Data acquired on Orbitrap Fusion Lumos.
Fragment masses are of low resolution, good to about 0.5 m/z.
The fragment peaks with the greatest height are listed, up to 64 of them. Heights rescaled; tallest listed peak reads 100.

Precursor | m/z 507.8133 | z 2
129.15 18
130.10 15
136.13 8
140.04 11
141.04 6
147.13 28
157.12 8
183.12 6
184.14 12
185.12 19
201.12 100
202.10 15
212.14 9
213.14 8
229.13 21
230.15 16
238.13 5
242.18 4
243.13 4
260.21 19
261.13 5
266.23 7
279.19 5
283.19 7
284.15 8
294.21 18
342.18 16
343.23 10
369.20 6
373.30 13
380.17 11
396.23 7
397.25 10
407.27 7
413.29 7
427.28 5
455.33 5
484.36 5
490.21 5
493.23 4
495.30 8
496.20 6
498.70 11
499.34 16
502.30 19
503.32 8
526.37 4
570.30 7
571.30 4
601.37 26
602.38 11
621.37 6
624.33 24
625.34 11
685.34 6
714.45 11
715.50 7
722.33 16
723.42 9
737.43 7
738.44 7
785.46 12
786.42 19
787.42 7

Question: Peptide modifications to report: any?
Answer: Yes. On the peptide: acetylation on K5.

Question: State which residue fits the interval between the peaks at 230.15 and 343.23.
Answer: A residue mass of 113.08, that of leucine or isoleucine (L/I), matches the observed gap of 113.08.

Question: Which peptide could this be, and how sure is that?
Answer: QTLEK(ac)IIK
Confidence in the match: 0.98

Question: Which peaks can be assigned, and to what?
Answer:
y1-H2O	129.15
y1	147.13
b2-H2O	212.14
b2	230.15
y2-H2O	242.18
y2	260.21
b3	343.23
y3	373.30
prec-H2O 2+	498.70
y4-NH3	526.37
b5-H2O	624.33
b6-H2O	737.43
y6	785.46